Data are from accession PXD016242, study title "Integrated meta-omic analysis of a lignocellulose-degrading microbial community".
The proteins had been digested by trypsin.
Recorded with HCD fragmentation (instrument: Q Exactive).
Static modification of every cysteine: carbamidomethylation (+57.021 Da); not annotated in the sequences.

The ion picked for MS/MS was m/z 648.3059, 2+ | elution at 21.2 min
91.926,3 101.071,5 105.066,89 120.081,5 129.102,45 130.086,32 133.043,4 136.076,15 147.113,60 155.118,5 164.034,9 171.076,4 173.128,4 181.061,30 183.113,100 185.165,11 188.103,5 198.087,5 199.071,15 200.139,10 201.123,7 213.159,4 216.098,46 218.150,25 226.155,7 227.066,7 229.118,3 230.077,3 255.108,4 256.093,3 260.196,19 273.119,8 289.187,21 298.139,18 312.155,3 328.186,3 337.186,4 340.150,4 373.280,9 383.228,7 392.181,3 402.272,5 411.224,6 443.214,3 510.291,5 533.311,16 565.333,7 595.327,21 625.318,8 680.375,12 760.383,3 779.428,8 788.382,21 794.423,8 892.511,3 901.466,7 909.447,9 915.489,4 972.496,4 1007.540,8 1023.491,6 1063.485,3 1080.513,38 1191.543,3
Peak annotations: {"101.071": "Imm-Q", "120.081": "Imm-F", "129.102": "y1-H2O", "130.086": "y1-NH3", "133.043": "Imm-C(cam)", "147.113": "y1", "188.103": "a2", "198.087": "b2-H2O", "199.071": "b2-NH3", "216.098": "b2", "255.108": "b3-H2O", "256.093": "b3-NH3", "260.196": "y2", "273.119": "b3", "373.280": "y3", "533.311": "y4", "680.375": "y5", "794.423": "y6", "909.447": "y7", "1023.491": "y8", "1063.485": "y9-NH3", "1080.513": "y9", "1191.543": "y10-NH3"}
Likeliest peptide: SQGNDNFCLLK [high]
Modified residues: only the fixed ones | Precursor error: -0.3 ppm | Matched intensity: 41% | Cleavages seen: 9 of 10 | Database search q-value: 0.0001 | Protein: Pseudaminic acid synthase (Cthe_2229, A3DHK2)